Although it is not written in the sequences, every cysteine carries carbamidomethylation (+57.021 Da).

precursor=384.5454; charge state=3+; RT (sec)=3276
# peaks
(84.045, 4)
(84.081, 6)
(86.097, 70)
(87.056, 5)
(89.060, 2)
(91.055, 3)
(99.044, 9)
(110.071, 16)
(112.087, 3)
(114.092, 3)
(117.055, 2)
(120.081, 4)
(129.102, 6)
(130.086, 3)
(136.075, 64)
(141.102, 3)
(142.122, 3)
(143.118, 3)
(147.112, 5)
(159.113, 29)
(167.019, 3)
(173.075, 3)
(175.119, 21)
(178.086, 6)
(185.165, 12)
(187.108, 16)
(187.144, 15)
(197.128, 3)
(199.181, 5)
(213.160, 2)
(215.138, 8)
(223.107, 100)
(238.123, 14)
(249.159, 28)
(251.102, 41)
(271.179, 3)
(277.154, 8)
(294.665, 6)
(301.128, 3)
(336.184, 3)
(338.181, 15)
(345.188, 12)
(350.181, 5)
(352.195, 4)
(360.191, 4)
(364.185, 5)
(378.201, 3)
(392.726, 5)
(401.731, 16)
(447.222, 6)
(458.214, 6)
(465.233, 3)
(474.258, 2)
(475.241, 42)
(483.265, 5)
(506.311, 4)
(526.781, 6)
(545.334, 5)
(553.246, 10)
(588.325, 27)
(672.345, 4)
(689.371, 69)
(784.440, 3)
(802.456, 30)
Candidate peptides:
* VSYLTIHYR (99%)
Molecular formula: C54H82N14O14 | Calculated mass: 1150.6135 Da | Precursor error: +0.8 ppm | Backbone bonds with an ion: 8 of 8 | Precursor neutral mass: 1150.614 Da | Order taken from the database: none
Assigned peaks:
y1 +R 175.12
y2 +Y 338.18
y3 +H 475.24
y3^2 238.12
y4 +I 588.33
y4^2 294.67
y5 +T 689.37
y5^2 345.19
y6 +L 802.46
y6^2 401.73
y7^2 +Y 483.27
y8^2 +S 526.78
b2 +VS 187.11
y3-NH3 458.21
y5-NH3 672.35
y5-H2O^2 336.18
y6-H2O 784.44
y6-H2O^2 392.73
y7-H2O^2 474.26
a2 159.11
internal-LT-CO 187.14
internal-LT-H2O 197.13
internal-LT 215.14
internal-SY-CO 223.11
internal-YL-CO 249.16
internal-SY 251.10
internal-YL 277.15
internal-HY 301.13
internal-TIH 352.20
internal-YLT-H2O 360.19
internal-SYL 364.19
internal-YLT 378.20
internal-SYLT 465.23
immonium L/I 86.10
immonium H 110.07
immonium R-NH3 112.09
immonium Y 136.08

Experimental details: This sample is of Homo sapiens origin. Experimental condition: strain: SNU175. Protein cleavage by trypsin. The technique used to fragment the peptides was HCD.